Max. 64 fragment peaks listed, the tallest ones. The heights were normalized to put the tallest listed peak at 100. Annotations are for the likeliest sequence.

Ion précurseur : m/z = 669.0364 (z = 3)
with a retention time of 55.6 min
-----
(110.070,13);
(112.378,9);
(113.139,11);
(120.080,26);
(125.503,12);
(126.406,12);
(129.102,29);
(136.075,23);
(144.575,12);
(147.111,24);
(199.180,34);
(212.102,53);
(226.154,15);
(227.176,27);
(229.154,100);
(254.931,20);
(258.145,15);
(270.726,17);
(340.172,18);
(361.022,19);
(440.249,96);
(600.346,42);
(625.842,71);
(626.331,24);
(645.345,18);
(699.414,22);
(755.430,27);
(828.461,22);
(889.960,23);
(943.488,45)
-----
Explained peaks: 625.842 is y11++, 943.488 is y8, 600.346 is y5, 199.180 is a2, 227.176 is b2, 755.430 is b7, 889.960 is y16++, 699.414 is y6, 828.461 is y7, 645.345 is b12-NH3++
Ranking:
* LLSKEPSPPIDEVINTPR (prob. 90%)
Formula: C89H149N23O29
Error: -0.9 ppm
Share of listed intensity explained: 38%
Bonds covered: 6 of 17
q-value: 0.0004
Protein: Importin subunit alpha-7 (KPNA6, O60684)
Taxon: Homo sapiens
Precursor neutral mass: 2004.087 Da

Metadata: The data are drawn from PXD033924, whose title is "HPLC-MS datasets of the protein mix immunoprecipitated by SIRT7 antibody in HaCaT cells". Source organism: Homo sapiens. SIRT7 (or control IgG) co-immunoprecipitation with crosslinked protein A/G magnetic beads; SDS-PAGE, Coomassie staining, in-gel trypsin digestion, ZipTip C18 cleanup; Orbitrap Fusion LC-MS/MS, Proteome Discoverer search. Conditions of this sample: strain: HaCaT; material: keratinocyte cell lysate; medium: DMEM with 10% fetal bovine serum. Digestion: trypsin. Acquired on Orbitrap Fusion with HCD.